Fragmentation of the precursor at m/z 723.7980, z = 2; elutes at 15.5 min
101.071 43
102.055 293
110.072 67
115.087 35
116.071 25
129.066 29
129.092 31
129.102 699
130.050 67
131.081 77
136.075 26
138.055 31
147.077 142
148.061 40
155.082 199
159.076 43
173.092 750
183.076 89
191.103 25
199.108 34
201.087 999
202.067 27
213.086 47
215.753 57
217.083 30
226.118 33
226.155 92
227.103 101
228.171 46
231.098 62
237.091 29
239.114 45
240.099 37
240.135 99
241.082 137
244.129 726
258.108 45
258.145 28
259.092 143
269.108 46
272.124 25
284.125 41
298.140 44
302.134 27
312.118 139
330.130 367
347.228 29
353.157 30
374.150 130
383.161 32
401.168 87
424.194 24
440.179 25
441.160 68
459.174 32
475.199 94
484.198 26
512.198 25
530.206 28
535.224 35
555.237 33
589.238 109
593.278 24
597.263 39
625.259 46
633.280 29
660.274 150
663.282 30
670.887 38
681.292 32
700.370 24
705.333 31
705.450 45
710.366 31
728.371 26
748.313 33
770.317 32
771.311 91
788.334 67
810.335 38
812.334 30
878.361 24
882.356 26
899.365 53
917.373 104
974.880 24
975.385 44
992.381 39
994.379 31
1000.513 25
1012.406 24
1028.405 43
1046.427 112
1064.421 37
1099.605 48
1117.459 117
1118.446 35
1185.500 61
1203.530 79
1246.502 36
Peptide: AEEAEEQANTHMS
Probability: 99%
Error: +5.9 ppm
Assignments: 101.07 imm Q | 102.06 imm E | 110.07 imm H | 173.09 a2 | 183.08 b2-H2O | 201.09 b2 | 231.10 internal EE-CO | 237.09 y2 | 239.11 internal TH | 240.10 internal EQ-H2O | 241.08 internal EE-H2O | 258.11 internal EQ | 259.09 internal EE | 269.11 internal HM | 302.13 a3 | 312.12 b3-H2O | 330.13 b3 | 353.16 internal NTH | 374.15 y3 | 383.16 b4-H2O | 401.17 b4 | 424.19 internal ANTH | 459.17 internal EEAE | 475.20 y4 | 484.20 internal NTHM | 512.20 b5-H2O | 530.21 b5 | 589.24 y5 | 660.27 y6 | 770.32 y7-H2O | 771.31 y7-NH3 | 788.33 y7 | 899.37 y8-H2O | 917.37 y8 | 1028.41 y9-H2O | 1046.43 y9 | 1117.46 y10 | 1246.50 y11

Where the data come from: The sample was taken from Siniperca chuatsi. Sample conditions: material: fermented fish (Chouguiyu); treatment: spontaneous fermentation; time: 8 days fermentation; extract: peptide extract (0.01 M HCl, ethanol deproteinised). The workflow contained no protease digestion step. Fragmentation: HCD; instrument: Q Exactive HF.